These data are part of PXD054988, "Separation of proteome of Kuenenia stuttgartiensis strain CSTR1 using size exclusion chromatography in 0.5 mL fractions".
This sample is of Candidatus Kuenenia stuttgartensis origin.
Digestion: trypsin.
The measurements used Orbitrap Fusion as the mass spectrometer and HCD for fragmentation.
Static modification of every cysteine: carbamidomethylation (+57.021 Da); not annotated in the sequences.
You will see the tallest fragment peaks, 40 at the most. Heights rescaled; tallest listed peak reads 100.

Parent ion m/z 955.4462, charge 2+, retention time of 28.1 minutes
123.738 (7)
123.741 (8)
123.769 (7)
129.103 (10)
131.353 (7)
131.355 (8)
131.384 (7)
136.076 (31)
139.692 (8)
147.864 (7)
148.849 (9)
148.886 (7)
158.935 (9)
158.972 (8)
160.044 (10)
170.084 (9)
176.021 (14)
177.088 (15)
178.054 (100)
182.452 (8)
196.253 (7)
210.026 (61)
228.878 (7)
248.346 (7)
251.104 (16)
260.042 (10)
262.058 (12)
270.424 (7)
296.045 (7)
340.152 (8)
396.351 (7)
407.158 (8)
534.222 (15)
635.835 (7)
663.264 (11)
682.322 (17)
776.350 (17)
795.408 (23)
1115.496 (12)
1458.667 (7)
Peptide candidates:
1) IKQDYFPGYTDELYSA, probability 0.60
2) other, probability 0.40
Matched peaks: 136.076 (Y immonium), 177.088 (y2), 340.152 (y3), 795.408 (b6), 1115.496 (y10)